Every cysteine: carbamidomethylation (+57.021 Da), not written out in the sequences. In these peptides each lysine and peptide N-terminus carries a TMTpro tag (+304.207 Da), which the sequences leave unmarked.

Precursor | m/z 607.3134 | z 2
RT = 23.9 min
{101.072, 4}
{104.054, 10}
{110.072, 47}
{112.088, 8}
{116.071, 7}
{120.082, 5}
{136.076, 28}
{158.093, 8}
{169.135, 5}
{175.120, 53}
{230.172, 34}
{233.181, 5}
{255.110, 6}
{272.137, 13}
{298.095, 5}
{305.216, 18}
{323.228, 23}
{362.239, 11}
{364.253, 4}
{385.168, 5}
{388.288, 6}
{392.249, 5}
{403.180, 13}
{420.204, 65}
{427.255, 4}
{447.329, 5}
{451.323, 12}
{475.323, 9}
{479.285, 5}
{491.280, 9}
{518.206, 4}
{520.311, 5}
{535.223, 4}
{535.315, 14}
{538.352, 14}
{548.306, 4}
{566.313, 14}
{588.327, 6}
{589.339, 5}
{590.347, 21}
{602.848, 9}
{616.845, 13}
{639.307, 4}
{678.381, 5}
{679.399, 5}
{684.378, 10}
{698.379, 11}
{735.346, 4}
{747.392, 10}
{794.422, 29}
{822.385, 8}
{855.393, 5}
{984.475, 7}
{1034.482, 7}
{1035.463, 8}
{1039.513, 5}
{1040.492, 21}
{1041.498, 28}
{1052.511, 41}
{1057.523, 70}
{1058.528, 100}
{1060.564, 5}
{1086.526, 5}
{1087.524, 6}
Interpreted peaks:
175.120  y1
420.204  y3
535.223  y4
735.346  y6
822.385  y7
392.249  b1
479.285  b2
566.313  b3
679.399  b4
794.422  b5
1039.513  b7
158.093  y1-17
272.137  y2-17
403.180  y3-17
518.206  y4-17
548.306  b3-18
364.253  a1
104.054  M immonium
112.088  R-17 immonium
305.216  tag ion
Likeliest peptide: SSSLDMNR
Confidence in the match: very high, 99%
Chemical formula: C42[13C]7H85N13[15N]2O18S | Monoisotopic mass: 1212.6093 Da | Mass error: +2.4 ppm | Explained intensity: 30% | Backbone bonds with an ion: 6 of 7 | Protein match: RalBP1-associated Eps domain-containing protein 1 (Reps1, O54916) | Location: 559-566 | Species: Mus musculus | Order taken from the database: M6-N7

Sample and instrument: Sample: Mus musculus. The sample: material: medial prefrontal cortex. The protein sample was treated with trypsin for digestion. The data come from Orbitrap Fusion Lumos.